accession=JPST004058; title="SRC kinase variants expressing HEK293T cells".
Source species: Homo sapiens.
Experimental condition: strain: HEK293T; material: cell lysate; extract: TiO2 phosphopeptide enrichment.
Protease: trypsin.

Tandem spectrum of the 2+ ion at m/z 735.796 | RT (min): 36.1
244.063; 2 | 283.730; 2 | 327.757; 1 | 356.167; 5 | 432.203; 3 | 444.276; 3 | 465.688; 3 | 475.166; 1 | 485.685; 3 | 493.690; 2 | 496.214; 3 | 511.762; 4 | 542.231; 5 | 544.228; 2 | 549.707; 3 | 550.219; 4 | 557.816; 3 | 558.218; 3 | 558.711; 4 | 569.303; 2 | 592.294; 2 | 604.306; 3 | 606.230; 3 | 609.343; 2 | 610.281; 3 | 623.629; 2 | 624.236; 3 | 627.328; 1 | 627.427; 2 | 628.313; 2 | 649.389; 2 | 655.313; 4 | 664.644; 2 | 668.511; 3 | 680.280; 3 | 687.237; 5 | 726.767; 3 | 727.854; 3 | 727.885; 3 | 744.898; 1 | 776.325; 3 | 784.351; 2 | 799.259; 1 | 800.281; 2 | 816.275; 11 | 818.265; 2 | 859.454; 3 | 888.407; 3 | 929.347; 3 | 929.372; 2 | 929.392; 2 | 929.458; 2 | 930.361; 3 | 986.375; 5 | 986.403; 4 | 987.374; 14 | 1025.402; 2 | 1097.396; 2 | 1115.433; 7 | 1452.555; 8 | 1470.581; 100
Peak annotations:
b3	356.167
y7++	493.690
b5	542.231
y8-NH3++	549.707
y8++	558.218
b6	655.313
y10++	680.280
y4	687.237
b7	784.351
y5-NH3	799.259
y5	816.275
y6	929.347
y7	986.375
y8-H2O	1097.396
y8	1115.433
precursor	1470.581
Likeliest peptide: [Gln->pyro-Glu]-QLMEGLEY[Phospho]C[Carbamidomethyl]HK (high)
Mods: cyclisation to pyroglutamate on the N-terminus, phosphorylation on Y8 and carbamidomethylation on C9 | Elemental formula: C60H92N15O22PS2 | Calculated mass: 1469.5720 Da | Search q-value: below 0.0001 | From protein: Cyclin-dependent kinase 12 (CDK12, Q9NYV4) | Organism: Homo sapiens | Observed mass: 1469.577 Da | Order taken from the database: L2-M3, Y8-K11